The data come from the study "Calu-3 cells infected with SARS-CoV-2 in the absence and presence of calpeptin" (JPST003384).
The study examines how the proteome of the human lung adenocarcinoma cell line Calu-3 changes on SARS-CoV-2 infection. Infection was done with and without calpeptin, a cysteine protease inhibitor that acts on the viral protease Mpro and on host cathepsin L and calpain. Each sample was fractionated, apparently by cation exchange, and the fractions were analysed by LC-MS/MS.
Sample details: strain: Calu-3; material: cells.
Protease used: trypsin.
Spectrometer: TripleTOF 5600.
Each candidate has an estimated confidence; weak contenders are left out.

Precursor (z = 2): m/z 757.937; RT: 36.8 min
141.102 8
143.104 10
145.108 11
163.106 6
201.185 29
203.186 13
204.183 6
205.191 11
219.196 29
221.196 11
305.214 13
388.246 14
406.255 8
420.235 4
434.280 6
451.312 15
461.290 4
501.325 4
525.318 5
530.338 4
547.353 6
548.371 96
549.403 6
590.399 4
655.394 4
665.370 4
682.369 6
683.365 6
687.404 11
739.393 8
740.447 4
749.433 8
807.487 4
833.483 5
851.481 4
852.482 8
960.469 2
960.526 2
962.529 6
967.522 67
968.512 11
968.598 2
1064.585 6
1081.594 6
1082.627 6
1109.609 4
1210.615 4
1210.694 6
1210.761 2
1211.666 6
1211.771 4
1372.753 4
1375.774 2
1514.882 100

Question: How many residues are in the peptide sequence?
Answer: 8 residues in total.

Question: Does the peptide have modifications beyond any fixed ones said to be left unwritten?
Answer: Yes. Modification(s): an iTRAQ 8-plex tag on the N-terminus and an iTRAQ 8-plex tag on K8.

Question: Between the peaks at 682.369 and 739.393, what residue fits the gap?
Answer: Gap: 57.024 | Match: glycine (G) | Residue mass: 57.021

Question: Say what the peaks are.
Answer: 451.312 -> y1 +K[iTRAQ8plex], 548.371 -> y2 +P, 962.529 -> y6, 1109.609 -> y7 +F, 406.255 -> b1 +[iTRAQ8plex]-T, 682.369 -> b3 +FE, 739.393 -> b4 +G, 852.482 -> b5 +I, 967.522 -> b6 +D, 749.433 -> precursor-NH3²⁺, 305.214 -> whole tag

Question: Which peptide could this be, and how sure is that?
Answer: [iTRAQ8plex]-TFEGIDPK[iTRAQ8plex]
Conf.: 99%

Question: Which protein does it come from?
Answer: Rab GDP dissociation inhibitor beta (GDI2, P50395), residues 157 to 164.

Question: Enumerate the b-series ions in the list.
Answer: b1, b3, b4, b5 and b6.

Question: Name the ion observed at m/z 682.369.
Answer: m/z 682.369 is identified as b3, representing the first 3 residues (TFE), charge 1+.